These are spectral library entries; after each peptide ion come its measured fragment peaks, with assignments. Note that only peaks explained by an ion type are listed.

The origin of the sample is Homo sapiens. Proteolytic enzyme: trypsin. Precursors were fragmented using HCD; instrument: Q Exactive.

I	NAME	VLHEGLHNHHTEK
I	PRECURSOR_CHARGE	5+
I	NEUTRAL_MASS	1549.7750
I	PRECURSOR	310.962
#m/z;intensidad;asignación
110.072;100;imm H
129.102;24;y(1)-H2O
130.086;18;y(1)-NH3
147.113;19;y(1)
185.165;4;a(2)
240.134;3;b(4)^2
248.627;5;y(4)-H2O^2
257.634;5;y(4)^2
258.146;6;y(2)-H2O
368.156;4;internal-HTE
383.182;7;y(6)^2
437.215;9;internal-LHEG
446.879;6;y(11)^3
496.250;4;y(4)-H2O
514.261;3;y(4)
$$$$
Probability correct: 0.99

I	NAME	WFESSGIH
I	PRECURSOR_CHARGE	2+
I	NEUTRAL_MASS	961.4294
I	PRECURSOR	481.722
#m/z;intensidad;asignación
86.097;12;imm L/I
102.056;3;imm E
110.072;25;imm H
120.081;42;imm F
156.077;100;y(1)
159.092;64;imm W
240.134;2;internal-SGI-H2O
258.145;4;internal-SGI
269.162;5;y(2)
306.160;22;a(2)
326.182;7;y(3)
334.155;3;b(2)
361.133;3;internal-ESSG
413.214;9;y(4)
473.208;2;precursor-NH3^2
500.246;14;y(5)
611.280;11;y(6)-H2O
629.287;10;y(6)
776.354;8;y(7)
$$$$
Probability correct: 0.99